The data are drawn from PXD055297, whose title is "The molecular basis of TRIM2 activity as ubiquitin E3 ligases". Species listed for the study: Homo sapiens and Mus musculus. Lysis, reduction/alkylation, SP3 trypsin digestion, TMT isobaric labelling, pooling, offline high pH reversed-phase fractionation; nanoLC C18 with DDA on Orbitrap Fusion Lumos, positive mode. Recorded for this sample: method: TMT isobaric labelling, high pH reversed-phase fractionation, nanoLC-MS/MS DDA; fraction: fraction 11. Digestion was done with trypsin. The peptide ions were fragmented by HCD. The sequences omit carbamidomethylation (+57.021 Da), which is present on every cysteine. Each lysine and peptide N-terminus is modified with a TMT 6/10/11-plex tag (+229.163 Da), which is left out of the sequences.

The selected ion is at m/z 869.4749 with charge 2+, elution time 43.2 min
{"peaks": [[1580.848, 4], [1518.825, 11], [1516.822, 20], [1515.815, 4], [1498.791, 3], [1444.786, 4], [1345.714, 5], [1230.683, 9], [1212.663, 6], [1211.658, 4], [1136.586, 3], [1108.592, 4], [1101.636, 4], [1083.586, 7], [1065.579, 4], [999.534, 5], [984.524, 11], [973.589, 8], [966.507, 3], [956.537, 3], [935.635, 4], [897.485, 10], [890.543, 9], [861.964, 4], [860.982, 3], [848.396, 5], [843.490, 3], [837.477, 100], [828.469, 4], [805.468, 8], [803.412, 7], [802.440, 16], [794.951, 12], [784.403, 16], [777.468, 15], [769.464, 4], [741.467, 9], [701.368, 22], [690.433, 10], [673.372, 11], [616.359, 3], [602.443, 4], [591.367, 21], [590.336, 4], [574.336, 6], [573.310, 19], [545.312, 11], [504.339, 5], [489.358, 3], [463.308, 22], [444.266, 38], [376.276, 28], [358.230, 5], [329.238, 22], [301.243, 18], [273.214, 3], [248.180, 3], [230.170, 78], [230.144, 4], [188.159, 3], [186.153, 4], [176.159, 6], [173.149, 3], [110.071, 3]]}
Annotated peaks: 230.170 [cleaved tag], 301.243 [a1], 329.238 [b1], 376.276 [y1], 444.266 [b2], 463.308 [y2], 545.312 [a3], 573.310 [b3], 574.336 [y3-NH3], 591.367 [y3], 673.372 [a4], 690.433 [y4], 701.368 [b4], 777.468 [y5], 784.403 [b5-CH4SO], 837.477 [parent-CH4SO++], 848.396 [b5], 890.543 [y6], 897.485 [b6-CH4SO], 973.589 [y7-CH4SO], 984.524 [b7-CH4SO], 1083.586 [b8-CH4SO], 1230.683 [y9-CH4SO], 1345.714 [y10-CH4SO]
What it could be:
* VDEQM(+15.99)LSVQSK (prob. 99%)
Bond coverage: 10 of 10
From protein: Tubulin beta-4A chain (TUBB4A, P04350)
Residues: 326-336
Species: Homo sapiens
Neutral mass: 1736.935 Da